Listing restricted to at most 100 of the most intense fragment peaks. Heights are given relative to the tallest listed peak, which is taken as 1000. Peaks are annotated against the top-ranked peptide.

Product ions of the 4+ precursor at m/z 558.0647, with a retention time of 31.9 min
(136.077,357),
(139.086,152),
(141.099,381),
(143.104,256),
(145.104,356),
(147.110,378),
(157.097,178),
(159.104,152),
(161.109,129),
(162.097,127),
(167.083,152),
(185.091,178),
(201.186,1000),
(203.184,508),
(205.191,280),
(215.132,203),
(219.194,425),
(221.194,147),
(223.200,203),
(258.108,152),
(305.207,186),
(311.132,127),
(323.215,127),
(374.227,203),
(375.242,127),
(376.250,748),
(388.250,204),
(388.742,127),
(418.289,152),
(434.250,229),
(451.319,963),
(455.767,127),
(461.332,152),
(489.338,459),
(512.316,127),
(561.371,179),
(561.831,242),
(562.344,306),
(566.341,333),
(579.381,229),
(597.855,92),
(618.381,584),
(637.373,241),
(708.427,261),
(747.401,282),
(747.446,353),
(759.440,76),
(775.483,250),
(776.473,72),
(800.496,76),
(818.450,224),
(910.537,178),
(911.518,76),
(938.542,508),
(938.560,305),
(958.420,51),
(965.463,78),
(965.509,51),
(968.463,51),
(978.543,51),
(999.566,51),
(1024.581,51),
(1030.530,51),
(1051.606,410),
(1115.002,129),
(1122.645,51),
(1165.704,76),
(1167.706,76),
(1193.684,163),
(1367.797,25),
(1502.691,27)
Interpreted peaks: 451.319 = y1, 938.542 = b6, 1051.606 = b7, 136.077 = Y immonium, 566.341 = y2, 708.427 = y4, 775.483 = b5, 561.831 = b8++, 637.373 = y3, 910.537 = a6, 1193.684 = b9, 258.108 = int(AAD), 1122.645 = b8
Plausible peptides:
* (itraq8)-RSGVAYIAAPSGSAADK(itraq8): 0.99
Elemental formula: C83[13C]14H161N27[15N]2O30; Error: -3.5 ppm; Matched intensity: 26%; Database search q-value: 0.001; From protein: Bifunctional purine biosynthesis protein ATIC (ATIC, P31939); Position in protein: 553-569; Precursor neutral mass: 2228.230 Da

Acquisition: Sample species: Homo sapiens. Cell lysate proteins digested and fractionated (apparently cation exchange, CEX fractions); 85 min LC gradient on a TripleTOF 5600. Proteins were proteolysed with trypsin. Data acquired on TripleTOF 5600.